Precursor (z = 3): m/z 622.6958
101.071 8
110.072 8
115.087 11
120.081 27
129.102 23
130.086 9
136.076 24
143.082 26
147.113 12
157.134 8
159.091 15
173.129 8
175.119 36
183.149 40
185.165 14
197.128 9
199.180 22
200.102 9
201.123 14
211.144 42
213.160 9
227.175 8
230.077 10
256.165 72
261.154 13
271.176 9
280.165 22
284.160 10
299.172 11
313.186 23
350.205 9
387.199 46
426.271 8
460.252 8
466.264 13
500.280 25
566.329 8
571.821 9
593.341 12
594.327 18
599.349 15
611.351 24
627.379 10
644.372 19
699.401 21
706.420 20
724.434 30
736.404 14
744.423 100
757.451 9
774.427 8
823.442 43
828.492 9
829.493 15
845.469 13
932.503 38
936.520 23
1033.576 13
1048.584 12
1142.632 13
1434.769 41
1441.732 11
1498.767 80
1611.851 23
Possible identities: {"QALLGAGLPLSTPATTINK": 0.99}
Modified residues: none
Theoretical neutral mass: 1865.0622 Da
Error: +1.8 ppm
Share of listed intensity explained: 31%
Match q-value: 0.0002
Taxon: Danio rerio
Ions assigned: a1 101.071 | y1-H2O 129.102 | y1-NH3 130.086 | y1 147.113 | b2 200.102 | y2 261.154 | int(LGAG) 299.172 | b3 313.186 | b4 426.271 | b5-NH3 466.264 | y11++ 571.821 | b7-H2O 593.341 | b7-NH3 594.327 | b7 611.351 | b8-H2O 706.420 | b8 724.434 | y7 744.423 | y8 845.469 | y9 932.503 | y11 1142.632

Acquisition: Species: Danio rerio. The protein sample was treated with trypsin for digestion. MS used: Q Exactive. The software merged each recognised isotope cluster into one peak at charge 1.